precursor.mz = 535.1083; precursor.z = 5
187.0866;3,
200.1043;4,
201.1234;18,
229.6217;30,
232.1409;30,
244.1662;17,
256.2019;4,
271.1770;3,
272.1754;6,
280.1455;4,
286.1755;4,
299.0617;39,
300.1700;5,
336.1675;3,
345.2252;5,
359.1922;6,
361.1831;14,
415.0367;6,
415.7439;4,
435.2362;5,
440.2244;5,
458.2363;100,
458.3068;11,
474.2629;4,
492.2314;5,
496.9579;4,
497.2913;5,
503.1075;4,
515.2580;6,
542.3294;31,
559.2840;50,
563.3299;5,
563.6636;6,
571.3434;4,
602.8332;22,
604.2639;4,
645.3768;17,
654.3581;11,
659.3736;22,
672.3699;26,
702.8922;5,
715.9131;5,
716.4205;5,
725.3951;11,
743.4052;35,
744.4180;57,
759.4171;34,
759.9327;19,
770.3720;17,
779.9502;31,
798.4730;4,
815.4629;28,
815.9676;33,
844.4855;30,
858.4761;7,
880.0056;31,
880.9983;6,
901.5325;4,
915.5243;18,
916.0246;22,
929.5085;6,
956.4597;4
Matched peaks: y_2 (232.14), y_3 (361.18), y_4 (458.24), y_4++ (229.62), y_5 (559.28), y_5++ (280.15), y_6 (672.37), y_7 (743.41), b_2 (201.12), b_13++ (702.89), b_16++ (844.49), b_16+++ (563.33), b_17++ (880.01), b_18++ (915.52), y_4-H2O (440.22), y_6-H2O (654.36), y_7-H2O (725.40), internal-GAA (200.10), internal-TAL (286.18), internal-PTH (336.17), internal-PTHV (435.24), b_16+++ 13C (563.66), b_18++ 13C (916.02)
Candidates:
#1 SIPTHVILHPHTALIGAAVALTPEGR, high
Modified residues: none | Calculated mass: 2670.4970 Da | Share of listed intensity explained: 48% | Cleavages seen: 11 of 25 | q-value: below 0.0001 | From protein: Glucokinase (glk, B8GXA8) | Protein positions: 302-327 | Species: Caulobacter vibrioides | Order not fixed by the main ion series: S1-I2, P3-A13, L14-G16, G25-R26

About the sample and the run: The origin of the sample is Caulobacter vibrioides. Sample conditions: strain: NA1000 derivative; material: cells; extract: anti-FLAG co-immunoprecipitation after formaldehyde crosslinking. The protease used was trypsin. The instrument was Q Exactive Plus, and the fragmentation method was HCD.